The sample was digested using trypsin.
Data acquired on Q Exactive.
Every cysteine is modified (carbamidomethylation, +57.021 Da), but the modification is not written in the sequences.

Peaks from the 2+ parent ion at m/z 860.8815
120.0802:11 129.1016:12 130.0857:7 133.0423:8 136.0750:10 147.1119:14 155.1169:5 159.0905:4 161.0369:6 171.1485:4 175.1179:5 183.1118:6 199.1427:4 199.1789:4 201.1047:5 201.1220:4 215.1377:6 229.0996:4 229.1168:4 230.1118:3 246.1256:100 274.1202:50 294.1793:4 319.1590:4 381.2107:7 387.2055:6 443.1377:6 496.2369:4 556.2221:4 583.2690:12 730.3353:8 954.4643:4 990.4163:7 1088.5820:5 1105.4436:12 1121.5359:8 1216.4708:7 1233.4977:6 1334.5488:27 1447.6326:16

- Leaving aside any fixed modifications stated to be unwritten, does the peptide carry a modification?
  Modifications to report: none.

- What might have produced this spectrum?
  CIITQDEMFSDSFK
Certainty: high, 99%

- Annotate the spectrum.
  immonium F = 120.0802 | y1-H2O = 129.1016 | y1-NH3 = 130.0857 | a1 = 133.0423 | y1 = 147.1119 | int. IT = 215.1377 | int. TQ = 230.1118 | a2 = 246.1256 | b2 = 274.1202 | y2 = 294.1793 | y3 = 381.2107 | b3 = 387.2055 | y4 = 496.2369 | y5 = 583.2690 | y6 = 730.3353 | y8 = 990.4163 | y9 = 1105.4436 | y10-NH3 = 1216.4708 | y10 = 1233.4977 | y11 = 1334.5488 | y12 = 1447.6326

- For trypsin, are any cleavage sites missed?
  No.

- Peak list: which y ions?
  y1, y2, y3, y4, y5, y6, y8, y9, y10, y11 and y12.

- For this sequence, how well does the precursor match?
  The computed m/z is 860.8815; the error is therefore 0.0 ppm.